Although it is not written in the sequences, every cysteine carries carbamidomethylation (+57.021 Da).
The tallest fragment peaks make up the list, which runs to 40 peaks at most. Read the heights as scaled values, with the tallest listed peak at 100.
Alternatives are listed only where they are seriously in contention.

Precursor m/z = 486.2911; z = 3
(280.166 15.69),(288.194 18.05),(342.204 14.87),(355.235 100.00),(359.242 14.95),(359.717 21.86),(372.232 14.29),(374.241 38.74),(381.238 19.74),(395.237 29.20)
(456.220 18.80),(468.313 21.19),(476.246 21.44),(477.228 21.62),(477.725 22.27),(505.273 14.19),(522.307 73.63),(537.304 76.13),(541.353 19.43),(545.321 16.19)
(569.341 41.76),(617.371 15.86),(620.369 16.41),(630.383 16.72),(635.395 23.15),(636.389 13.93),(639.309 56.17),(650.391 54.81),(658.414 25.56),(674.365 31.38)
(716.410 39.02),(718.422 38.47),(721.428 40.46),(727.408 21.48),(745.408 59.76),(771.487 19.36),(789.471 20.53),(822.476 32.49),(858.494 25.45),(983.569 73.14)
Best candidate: HTVIALTAIYGIGK
How sure: 90%
Chemical formula: C68H113N17O18
Calculated monoisotopic mass: 1455.8449 Da
Explained intensity: 37%
Neutral mass: 1455.851 Da
Fragment matches:
537.304 y5
522.307 b5
650.391 y6
721.428 y7
374.241 y4
718.422 b7-18
822.476 y8
395.237 b8-18(2+)
635.395 b6
359.717 b7-18(2+)
789.471 b8-18
617.371 b6-18

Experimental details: enzyme=trypsin. The instrument was Orbitrap Exploris 480, and the fragmentation method was HCD.